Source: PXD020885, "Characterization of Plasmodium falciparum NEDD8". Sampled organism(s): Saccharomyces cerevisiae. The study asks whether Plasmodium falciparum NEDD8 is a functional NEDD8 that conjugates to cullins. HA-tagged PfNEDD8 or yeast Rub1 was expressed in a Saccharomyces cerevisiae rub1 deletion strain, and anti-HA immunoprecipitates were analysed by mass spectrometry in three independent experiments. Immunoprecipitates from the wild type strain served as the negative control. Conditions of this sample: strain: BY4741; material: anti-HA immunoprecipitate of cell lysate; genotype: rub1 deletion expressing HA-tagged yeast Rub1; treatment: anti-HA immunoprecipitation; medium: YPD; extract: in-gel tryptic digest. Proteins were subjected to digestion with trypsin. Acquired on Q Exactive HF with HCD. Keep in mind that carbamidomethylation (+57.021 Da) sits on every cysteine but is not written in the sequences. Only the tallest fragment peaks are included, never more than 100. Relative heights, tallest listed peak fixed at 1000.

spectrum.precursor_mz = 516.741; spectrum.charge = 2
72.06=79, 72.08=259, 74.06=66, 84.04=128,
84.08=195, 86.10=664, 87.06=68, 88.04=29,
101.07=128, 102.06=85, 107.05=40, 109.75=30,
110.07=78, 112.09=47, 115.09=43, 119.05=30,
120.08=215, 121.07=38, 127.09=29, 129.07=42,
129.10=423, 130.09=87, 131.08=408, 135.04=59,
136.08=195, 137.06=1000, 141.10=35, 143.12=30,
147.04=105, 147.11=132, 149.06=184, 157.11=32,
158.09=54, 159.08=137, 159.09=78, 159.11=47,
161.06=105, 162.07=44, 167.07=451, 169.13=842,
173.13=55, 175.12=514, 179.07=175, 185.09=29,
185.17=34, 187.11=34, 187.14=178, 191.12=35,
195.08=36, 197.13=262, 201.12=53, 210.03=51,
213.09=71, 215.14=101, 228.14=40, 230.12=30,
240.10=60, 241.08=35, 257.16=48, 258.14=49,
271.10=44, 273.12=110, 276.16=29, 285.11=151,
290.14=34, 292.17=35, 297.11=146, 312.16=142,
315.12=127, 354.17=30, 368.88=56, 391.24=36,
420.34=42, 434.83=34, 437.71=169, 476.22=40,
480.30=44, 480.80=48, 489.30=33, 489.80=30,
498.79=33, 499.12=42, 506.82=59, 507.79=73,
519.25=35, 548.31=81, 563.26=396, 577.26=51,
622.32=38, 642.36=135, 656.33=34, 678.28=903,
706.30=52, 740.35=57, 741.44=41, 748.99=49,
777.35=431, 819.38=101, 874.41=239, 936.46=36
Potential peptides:
- SAPVDSWDR - 99%
Formula: C44H65N13O16; Cleavages seen: 7 of 8; Protein: Suppressor of kinetochore protein 1 (SKP1, P52286); Location: 113-121; Protein's organism: Saccharomyces cerevisiae
Marked peaks:
ion	m/z
y5	678.28
y1	175.12
y6	777.35
a2	131.08
y4	563.26
imm. V	72.08
y7	874.41
y7 2+	437.71
internal PVD	312.16
b2	159.08
y2-NH3	273.12
imm. W	159.09
y1-NH3	158.09
imm. R-NH3	112.09
y3	476.22
a3	228.14
y2	290.14
y1-H2O	157.11
imm. D	88.04